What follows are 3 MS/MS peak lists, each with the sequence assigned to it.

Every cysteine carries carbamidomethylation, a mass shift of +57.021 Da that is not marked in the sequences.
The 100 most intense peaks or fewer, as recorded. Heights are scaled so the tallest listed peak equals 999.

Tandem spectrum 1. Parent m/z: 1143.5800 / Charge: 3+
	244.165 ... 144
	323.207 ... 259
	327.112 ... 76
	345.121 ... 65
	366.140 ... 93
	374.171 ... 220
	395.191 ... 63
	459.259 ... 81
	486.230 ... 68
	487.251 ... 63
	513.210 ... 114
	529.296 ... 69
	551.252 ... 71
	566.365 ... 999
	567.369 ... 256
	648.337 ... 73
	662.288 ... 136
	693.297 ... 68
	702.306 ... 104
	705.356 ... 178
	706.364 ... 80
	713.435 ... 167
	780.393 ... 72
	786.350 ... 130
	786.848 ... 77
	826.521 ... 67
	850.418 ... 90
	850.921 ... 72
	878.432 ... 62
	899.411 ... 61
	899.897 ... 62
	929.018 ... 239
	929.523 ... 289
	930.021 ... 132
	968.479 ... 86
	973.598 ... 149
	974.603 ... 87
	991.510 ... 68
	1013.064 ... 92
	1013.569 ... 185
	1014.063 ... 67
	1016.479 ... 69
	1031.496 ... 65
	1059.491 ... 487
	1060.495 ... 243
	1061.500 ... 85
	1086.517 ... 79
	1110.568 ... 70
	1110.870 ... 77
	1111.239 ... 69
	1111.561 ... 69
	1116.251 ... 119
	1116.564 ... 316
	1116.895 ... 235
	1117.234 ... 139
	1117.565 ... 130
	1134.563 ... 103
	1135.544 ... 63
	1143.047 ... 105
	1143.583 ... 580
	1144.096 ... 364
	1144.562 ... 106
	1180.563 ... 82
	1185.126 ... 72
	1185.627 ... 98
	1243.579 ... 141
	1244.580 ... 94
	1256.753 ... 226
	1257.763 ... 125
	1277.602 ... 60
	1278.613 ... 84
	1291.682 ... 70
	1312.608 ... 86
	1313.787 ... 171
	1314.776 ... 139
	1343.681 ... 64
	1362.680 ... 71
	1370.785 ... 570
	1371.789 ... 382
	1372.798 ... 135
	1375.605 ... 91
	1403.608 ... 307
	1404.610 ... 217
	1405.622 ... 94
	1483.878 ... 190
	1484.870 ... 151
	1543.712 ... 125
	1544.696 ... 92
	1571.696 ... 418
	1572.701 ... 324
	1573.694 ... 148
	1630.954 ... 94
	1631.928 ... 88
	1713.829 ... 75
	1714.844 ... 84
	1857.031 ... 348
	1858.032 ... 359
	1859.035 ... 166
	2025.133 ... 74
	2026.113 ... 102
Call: (ac)-VESKYGPPCPSCPAPEFLGGPSVFLFPPKPK
Confidence: probable
What each peak is: [(244.165, "y2"), (323.207, "int(PPK)"), (374.171, "int(PEF)"), (395.191, "int(PAPE)"), (566.365, "y5"), (567.369, "y5 13C"), (713.435, "y6"), (826.521, "y7"), (899.897, "b16(2+)"), (929.018, "y17(2+)"), (929.523, "y17(2+) 13C"), (930.021, "y17(2+) 13C2"), (973.598, "y8"), (974.603, "y8 13C"), (1013.064, "y19(2+)"), (1013.569, "y19(2+) 13C"), (1014.063, "y19(2+) 13C2"), (1135.544, "b21(2+)"), (1143.583, "prec(3+)"), (1185.126, "y22(2+)"), (1185.627, "y22(2+) 13C"), (1256.753, "y11"), (1257.763, "y11 13C"), (1313.787, "y12"), (1370.785, "y13"), (1371.789, "y13 13C"), (1372.798, "y13 13C2"), (1483.878, "y14"), (1484.870, "y14 13C"), (1630.954, "y15"), (1857.031, "y17"), (1858.032, "y17 13C"), (1859.035, "y17 13C2"), (2025.133, "y19")]

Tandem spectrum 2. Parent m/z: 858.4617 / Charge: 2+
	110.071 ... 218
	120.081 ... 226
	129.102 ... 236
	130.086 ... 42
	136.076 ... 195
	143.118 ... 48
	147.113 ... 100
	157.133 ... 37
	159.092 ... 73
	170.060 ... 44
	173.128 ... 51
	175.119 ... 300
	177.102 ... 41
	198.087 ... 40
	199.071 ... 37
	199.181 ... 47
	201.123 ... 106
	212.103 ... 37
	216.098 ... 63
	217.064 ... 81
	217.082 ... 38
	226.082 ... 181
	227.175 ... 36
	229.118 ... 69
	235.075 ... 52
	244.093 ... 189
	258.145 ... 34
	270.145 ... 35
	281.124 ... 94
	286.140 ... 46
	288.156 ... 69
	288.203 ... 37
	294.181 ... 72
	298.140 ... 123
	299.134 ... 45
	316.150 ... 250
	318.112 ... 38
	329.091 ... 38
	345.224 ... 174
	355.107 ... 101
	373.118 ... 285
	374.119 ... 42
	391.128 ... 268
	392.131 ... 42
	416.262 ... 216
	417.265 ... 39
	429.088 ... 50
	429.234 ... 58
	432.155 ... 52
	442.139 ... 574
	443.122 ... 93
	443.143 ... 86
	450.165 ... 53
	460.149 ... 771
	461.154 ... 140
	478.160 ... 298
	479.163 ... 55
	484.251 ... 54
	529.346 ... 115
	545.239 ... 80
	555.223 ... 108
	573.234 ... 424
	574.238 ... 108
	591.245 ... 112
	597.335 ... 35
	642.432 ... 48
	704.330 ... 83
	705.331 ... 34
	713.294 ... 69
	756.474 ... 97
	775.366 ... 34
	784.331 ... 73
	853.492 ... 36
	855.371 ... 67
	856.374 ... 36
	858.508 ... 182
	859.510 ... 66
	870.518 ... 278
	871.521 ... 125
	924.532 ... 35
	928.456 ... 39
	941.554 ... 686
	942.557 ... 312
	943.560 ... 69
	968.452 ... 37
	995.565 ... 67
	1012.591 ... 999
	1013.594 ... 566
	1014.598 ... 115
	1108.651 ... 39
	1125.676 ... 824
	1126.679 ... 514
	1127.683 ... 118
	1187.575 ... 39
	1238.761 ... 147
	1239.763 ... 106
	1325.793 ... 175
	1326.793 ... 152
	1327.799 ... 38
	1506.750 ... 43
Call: (carb)-N(deam)TMSLLAANNLLAGLR
Confidence: confident
What each peak is: [(173.128, "int(SL-CO)"), (175.119, "y1"), (199.181, "int(LL-CO)"), (201.123, "int(SL)"), (227.175, "int(LL)"), (288.203, "y2"), (345.224, "y3"), (373.118, "b3-H2O"), (374.119, "b3-H2O 13C"), (391.128, "b3"), (392.131, "b3 13C"), (416.262, "y4"), (417.265, "y4 13C"), (450.165, "a4"), (460.149, "b4-H2O"), (461.154, "b4-H2O 13C"), (478.160, "b4"), (479.163, "b4 13C"), (529.346, "y5"), (573.234, "b5-H2O"), (574.238, "b5-H2O 13C"), (591.245, "b5"), (642.432, "y6"), (704.330, "b6"), (705.331, "b6 13C"), (756.474, "y7"), (775.366, "b7"), (853.492, "y8-NH3"), (870.518, "y8"), (871.521, "y8 13C"), (924.532, "y9-NH3"), (941.554, "y9"), (942.557, "y9 13C"), (943.560, "y9 13C2"), (995.565, "y10-NH3"), (1012.591, "y10"), (1013.594, "y10 13C"), (1014.598, "y10 13C2"), (1108.651, "y11-NH3"), (1125.676, "y11"), (1126.679, "y11 13C"), (1127.683, "y11 13C2"), (1187.575, "b11"), (1238.761, "y12"), (1239.763, "y12 13C"), (1325.793, "y13"), (1326.793, "y13 13C"), (1327.799, "y13 13C2")]

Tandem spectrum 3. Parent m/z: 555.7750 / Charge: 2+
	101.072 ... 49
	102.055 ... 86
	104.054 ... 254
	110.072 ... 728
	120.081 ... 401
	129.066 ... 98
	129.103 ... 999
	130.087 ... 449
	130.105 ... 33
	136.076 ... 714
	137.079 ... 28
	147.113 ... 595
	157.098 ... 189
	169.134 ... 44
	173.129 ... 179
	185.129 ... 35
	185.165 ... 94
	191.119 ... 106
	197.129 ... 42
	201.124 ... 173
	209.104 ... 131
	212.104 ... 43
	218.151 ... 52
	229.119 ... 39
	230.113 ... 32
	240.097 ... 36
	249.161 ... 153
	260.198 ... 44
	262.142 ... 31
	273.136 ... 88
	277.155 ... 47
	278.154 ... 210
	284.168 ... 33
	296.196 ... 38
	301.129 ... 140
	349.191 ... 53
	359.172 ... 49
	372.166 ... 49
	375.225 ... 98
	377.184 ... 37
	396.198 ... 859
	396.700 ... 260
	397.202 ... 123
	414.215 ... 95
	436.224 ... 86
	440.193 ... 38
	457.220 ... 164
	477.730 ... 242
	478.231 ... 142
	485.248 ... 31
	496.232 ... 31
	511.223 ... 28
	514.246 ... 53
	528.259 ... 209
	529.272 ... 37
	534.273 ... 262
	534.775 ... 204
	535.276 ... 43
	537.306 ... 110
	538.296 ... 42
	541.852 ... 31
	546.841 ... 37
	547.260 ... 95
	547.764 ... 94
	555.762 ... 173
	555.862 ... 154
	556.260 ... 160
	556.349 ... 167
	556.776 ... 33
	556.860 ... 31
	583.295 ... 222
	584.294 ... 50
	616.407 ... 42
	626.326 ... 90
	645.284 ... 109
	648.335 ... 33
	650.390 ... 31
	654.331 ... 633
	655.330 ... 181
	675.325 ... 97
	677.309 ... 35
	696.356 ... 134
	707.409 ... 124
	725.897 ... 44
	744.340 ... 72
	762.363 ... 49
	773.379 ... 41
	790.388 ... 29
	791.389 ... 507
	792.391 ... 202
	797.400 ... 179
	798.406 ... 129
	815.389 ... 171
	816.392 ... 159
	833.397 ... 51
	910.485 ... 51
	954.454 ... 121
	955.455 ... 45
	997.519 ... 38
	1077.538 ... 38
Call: (carb)-LYHAFSAMK
Confidence: confident
What each peak is: [(104.054, "immonium M"), (110.072, "immonium H"), (120.081, "immonium F"), (129.103, "a1"), (130.087, "y1-NH3"), (130.105, "a1 13C"), (136.076, "immonium Y"), (137.079, "immonium Y 13C"), (147.113, "y1"), (157.098, "b1"), (209.104, "int(HA)"), (273.136, "int(YH-CO)"), (278.154, "y2"), (301.129, "int(YH)"), (349.191, "y3"), (372.166, "int(YHA)"), (377.184, "int(AFSA)"), (396.198, "y7(2+)"), (396.700, "y7(2+) 13C"), (397.202, "y7(2+) 13C2"), (436.224, "y4"), (457.220, "b3"), (477.730, "y8(2+)"), (478.231, "y8(2+) 13C"), (528.259, "b4"), (547.260, "prec-NH3(2+)"), (547.764, "prec-NH3(2+) 13C"), (583.295, "y5"), (584.294, "y5 13C"), (654.331, "y6"), (655.330, "y6 13C"), (675.325, "b5"), (762.363, "b6"), (773.379, "y7-H2O"), (791.389, "y7"), (792.391, "y7 13C"), (815.389, "b7-H2O"), (816.392, "b7-H2O 13C"), (833.397, "b7"), (954.454, "y8"), (955.455, "y8 13C")]

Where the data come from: The sample is from Homo sapiens. For digestion, trypsin was used. Fragmentation by HCD.